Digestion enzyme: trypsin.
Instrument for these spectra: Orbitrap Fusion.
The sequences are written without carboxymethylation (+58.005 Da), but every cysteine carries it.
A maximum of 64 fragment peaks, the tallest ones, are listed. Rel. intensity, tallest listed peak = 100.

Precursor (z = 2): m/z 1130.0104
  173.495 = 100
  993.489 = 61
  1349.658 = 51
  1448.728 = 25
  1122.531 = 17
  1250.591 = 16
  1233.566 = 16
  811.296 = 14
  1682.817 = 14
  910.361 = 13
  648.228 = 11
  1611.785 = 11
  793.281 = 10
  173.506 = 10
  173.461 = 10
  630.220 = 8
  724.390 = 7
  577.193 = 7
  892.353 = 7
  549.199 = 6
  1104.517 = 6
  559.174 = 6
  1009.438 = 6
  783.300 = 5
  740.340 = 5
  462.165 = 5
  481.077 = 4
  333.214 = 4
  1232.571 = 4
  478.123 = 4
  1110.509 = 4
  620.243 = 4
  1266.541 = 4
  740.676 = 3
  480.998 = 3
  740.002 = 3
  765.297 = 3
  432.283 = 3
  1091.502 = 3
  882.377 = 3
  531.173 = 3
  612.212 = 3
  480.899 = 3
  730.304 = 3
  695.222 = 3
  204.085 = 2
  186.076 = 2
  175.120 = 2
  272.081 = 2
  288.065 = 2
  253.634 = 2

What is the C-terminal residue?
It is lysine (K).

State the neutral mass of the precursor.
It comes to 2258.006 Da, via (m/z − 1.00728) × 2.

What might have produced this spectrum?
DGSCGVAYVVQEPGDYEVSVK
Est. probability: 0.99

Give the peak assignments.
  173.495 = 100 ?
  993.489 = 61 y9
  1349.658 = 51 y12
  1448.728 = 25 y13
  1122.531 = 17 y10
  1250.591 = 16 y11
  1233.566 = 16 y11-NH3
  811.296 = 14 b8
  1682.817 = 14 y15
  910.361 = 13 b9
  648.228 = 11 b7
  1611.785 = 11 y14
  793.281 = 10 b8-H2O
  173.506 = 10 ?
  173.461 = 10 ?
  630.220 = 8 b7-H2O
  724.390 = 7 y6
  577.193 = 7 b6
  892.353 = 7 b9-H2O
  549.199 = 6 a6
  1104.517 = 6 y10-H2O
  559.174 = 6 ?
  1009.438 = 6 b10
  783.300 = 5 a8
  740.340 = 5 ?
  462.165 = 5 ?
  481.077 = 4 ?
  333.214 = 4 y3
  1232.571 = 4 y11-H2O
  478.123 = 4 b5
  1110.509 = 4 ?
  620.243 = 4 ?
  1266.541 = 4 b12
  740.676 = 3 ?
  480.998 = 3 ?
  740.002 = 3 ?
  765.297 = 3 ?
  432.283 = 3 y4
  1091.502 = 3 ?
  882.377 = 3 ?
  531.173 = 3 ?
  612.212 = 3 ?
  480.899 = 3 ?
  730.304 = 3 ?
  695.222 = 3 ?
  204.085 = 2 ?
  186.076 = 2 ?
  175.120 = 2 ?
  272.081 = 2 ?
  288.065 = 2 ?
  253.634 = 2 ?